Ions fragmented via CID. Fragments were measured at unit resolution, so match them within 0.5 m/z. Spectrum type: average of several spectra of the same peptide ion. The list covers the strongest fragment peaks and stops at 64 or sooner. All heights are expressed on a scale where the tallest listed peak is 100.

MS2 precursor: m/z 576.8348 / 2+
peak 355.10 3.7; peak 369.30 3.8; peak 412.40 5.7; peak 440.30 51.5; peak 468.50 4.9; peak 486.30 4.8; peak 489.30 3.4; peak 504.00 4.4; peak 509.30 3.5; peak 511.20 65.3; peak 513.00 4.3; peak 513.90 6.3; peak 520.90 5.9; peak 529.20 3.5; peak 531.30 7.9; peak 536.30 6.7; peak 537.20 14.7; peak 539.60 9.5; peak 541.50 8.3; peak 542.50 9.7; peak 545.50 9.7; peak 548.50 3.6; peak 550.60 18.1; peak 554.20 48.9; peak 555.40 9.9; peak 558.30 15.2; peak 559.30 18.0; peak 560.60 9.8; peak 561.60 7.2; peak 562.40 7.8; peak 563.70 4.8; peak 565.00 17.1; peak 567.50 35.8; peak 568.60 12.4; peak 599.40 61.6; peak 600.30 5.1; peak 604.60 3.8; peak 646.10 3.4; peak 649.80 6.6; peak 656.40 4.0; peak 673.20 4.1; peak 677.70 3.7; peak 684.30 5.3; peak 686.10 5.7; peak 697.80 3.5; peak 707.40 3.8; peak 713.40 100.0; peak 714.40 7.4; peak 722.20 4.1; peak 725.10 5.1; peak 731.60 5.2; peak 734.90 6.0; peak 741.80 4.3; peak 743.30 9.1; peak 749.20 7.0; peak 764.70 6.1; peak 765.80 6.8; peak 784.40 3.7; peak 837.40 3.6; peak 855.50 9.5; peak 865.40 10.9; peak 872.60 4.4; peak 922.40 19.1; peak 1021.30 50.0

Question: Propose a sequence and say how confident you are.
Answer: {"ALLAANPDVGVL": "secure, 99%"}

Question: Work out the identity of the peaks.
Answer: y7 at 713.40, y6 at 599.40, b5 at 440.30, b11 at 1021.30, b6 at 554.20, p-18^2+ at 567.50, b10 at 922.40, b6-17 at 537.20, b9 at 865.40, y9 at 855.50, y7 isotope at 714.40, b6-18 at 536.30, a5 at 412.40, y6 isotope at 600.30, y8 at 784.40

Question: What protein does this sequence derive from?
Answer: Probable sulfite reductase [NADPH] flavoprotein component (SPCC584.01c, Q09878), residues 260 to 271.